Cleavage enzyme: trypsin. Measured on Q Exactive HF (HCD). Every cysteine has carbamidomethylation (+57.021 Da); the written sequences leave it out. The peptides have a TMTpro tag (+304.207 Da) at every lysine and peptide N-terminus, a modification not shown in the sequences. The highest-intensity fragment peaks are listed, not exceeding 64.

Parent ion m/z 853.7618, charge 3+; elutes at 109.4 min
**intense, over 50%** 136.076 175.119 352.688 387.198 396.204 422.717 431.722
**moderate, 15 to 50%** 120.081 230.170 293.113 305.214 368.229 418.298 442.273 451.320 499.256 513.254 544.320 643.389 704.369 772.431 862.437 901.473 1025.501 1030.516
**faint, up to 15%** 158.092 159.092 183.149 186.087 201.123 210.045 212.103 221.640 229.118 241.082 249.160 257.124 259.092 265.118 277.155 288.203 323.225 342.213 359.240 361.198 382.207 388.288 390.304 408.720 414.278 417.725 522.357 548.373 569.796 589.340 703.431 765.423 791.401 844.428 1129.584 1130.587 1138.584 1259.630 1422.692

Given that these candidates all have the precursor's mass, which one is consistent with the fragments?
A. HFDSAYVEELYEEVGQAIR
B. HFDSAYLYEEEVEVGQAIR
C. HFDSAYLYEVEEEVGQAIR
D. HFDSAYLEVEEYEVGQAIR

Answer: C
Ion matches (b and y): 18 for A, 20 for B, 22 for C and 19 for D.

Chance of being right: 99%
Ions assigned: 136.076 -> immonium Y, 431.722 -> b5^2, 422.717 -> b5-18^2, 396.204 -> b4^2, 387.198 -> b4-18^2, 175.119 -> y1, 352.688 -> b3^2, 120.081 -> immonium F, 442.273 -> b1, 513.254 -> b6^2, 544.320 -> y5, 862.437 -> b5, 305.214 -> cleaved tag, 643.389 -> y6, 1030.516 -> y9, 1025.501 -> b6, 704.369 -> b3, 293.113 -> internal YE, 901.473 -> y8, 772.431 -> y7, 249.160 -> internal YL-28, 229.118 -> internal EV, 569.796 -> b7^2, 1130.587 -> y10+i, 414.278 -> a1, 1129.584 -> y10, 201.123 -> internal EV-28, 257.124 -> internal GQA, 259.092 -> internal EE, 359.240 -> y3, 186.087 -> internal GQ, 241.082 -> internal EE-18, 791.401 -> b4, 288.203 -> y2, 277.155 -> internal YL, 265.118 -> internal YE-28, 589.340 -> b2, 158.092 -> y1-17, 844.428 -> b5-18, 1138.584 -> b7, 221.640 -> b1^2, 342.213 -> y3-17